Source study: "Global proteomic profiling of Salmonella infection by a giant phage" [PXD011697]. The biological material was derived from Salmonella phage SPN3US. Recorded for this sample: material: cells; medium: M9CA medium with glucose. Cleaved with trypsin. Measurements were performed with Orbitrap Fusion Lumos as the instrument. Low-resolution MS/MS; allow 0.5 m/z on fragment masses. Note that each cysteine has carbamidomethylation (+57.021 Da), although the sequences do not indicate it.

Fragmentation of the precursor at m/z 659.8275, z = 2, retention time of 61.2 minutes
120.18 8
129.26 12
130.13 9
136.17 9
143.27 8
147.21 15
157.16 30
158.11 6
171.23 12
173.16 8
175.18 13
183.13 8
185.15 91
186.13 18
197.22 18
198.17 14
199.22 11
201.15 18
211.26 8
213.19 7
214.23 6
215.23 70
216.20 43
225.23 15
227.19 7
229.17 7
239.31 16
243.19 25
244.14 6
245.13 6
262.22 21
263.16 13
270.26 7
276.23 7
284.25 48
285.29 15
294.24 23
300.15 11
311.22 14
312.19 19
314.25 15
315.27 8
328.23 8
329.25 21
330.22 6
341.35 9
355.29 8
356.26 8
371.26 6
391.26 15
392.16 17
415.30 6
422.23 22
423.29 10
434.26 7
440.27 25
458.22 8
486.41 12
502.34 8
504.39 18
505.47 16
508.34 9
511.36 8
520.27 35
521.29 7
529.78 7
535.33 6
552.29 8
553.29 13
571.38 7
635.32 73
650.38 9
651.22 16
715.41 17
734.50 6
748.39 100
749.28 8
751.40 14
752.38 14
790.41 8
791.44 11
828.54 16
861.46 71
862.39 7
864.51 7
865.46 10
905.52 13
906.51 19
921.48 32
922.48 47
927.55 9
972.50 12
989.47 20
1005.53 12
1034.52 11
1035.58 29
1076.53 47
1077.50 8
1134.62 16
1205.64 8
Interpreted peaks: [(157.16, "y1-18"), (175.18, "y1"), (215.23, "a2"), (225.23, "b2-18"), (243.19, "b2"), (245.13, "y2-17"), (262.22, "y2"), (312.19, "b3-18"), (330.22, "b3"), (391.26, "y3"), (440.27, "b4-18"), (458.22, "b4"), (502.34, "y4-18"), (520.27, "y4"), (521.29, "y4 isotope"), (553.29, "b5-18"), (571.38, "b5"), (635.32, "y5"), (748.39, "y6"), (749.28, "y6 isotope"), (861.46, "y7"), (862.39, "y7 isotope"), (972.50, "y8-17"), (989.47, "y8"), (1076.53, "y9"), (1077.50, "y9 isotope")]
Peptide matches:
1) ELSQLLDEESR	99%
Calculated monoisotopic mass: 1317.6412 Da | Precursor error: -0.6 ppm | Protein: Putative SMC domain-containing protein (SPN3US_0186, G5DES9) | Location: 285-295 | Measured neutral mass: 1317.640 Da